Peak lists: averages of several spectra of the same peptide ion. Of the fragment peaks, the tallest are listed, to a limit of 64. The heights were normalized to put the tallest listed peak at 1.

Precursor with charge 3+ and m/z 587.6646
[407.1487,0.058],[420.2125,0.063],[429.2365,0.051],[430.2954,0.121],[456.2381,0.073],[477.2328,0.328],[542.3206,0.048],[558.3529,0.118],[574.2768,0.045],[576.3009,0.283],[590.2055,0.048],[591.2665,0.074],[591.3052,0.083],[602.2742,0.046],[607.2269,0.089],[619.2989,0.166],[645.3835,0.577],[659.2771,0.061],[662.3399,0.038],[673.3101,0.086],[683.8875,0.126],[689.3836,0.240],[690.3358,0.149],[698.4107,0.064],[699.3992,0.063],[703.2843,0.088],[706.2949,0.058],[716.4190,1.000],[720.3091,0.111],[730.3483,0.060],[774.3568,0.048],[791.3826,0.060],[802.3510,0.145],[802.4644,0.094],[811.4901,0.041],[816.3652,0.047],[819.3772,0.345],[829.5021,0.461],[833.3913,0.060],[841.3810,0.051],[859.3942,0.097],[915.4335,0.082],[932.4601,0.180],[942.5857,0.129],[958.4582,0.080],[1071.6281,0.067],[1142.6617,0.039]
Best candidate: LVENYAELLASQGLLK, secure, 99%
Modified residues: none | Theoretical neutral mass: 1759.9720 Da | Intensity explained: 70% | Bond coverage: 9 of 15 | Residues the ladder does not order: L1-N4, G13-K16
Fragment annotation: 407.1487 -> internal ENY, 430.2954 -> y4, 456.2381 -> b4, 477.2328 -> internal YAEL, 558.3529 -> y5, 591.3052 -> a5, 602.2742 -> b5-NH3, 619.2989 -> b5, 645.3835 -> y6, 662.3399 -> a6, 673.3101 -> b6-NH3, 690.3358 -> b6, 698.4107 -> y7-H2O, 699.3992 -> y7-NH3, 716.4190 -> y7, 791.3826 -> a7, 802.3510 -> b7-NH3, 811.4901 -> y8-H2O, 819.3772 -> b7, 829.5021 -> y8, 915.4335 -> b8-NH3, 932.4601 -> b8, 942.5857 -> y9, 1071.6281 -> y10, 1142.6617 -> y11

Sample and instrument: Sample source (organism): Zea mays. Dissociation method: CID.